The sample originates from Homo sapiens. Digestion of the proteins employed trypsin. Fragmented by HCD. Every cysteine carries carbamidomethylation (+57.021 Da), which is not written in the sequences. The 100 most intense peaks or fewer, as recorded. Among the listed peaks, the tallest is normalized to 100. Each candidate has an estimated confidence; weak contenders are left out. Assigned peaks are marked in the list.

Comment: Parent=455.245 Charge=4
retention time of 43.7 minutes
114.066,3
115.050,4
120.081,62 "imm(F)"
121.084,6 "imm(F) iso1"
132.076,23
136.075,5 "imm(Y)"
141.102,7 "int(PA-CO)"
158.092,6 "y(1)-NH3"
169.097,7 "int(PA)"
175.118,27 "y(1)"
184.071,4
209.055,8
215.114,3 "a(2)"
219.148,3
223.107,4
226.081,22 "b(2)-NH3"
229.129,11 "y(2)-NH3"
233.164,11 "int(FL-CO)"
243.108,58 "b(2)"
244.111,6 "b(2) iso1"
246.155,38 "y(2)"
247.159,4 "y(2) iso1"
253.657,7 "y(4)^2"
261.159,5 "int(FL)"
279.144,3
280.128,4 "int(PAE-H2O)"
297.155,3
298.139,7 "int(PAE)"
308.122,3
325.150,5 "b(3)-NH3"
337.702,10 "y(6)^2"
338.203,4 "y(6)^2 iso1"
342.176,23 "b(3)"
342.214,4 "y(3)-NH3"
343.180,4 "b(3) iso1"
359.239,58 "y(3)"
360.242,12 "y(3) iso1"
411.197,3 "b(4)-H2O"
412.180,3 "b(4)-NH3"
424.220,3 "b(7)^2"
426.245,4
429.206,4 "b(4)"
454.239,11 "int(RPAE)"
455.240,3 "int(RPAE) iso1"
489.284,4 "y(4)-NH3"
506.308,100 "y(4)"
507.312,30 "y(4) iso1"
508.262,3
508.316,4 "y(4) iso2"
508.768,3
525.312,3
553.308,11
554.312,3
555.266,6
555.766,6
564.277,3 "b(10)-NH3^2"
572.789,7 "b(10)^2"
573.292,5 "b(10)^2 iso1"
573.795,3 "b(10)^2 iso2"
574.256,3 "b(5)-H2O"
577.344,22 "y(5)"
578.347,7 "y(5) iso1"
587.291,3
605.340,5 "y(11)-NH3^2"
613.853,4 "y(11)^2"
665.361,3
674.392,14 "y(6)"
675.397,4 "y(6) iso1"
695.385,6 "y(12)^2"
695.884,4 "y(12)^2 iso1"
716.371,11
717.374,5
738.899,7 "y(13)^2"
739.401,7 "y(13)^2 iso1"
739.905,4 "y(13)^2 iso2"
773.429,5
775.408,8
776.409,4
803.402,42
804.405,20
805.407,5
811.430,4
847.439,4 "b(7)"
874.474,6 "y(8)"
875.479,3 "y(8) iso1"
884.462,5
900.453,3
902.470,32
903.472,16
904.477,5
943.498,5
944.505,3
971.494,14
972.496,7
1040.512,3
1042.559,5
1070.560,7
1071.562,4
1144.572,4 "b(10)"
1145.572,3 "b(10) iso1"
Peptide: NQVSYVRPAEPAFLAR, 99%
Modifications: none | Molecular formula: C82H128N24O23 | Theoretical neutral mass: 1816.9584 Da | Explained intensity: 69% | Backbone bonds with an ion: 12 of 15 | Source protein: Uncharacterized protein KIAA1143 (KIAA1143, Q96AT1) | Neutral mass: 1816.951 Da | Residues whose order the peaks leave open: N1-Q2, V6-R7, A9-E10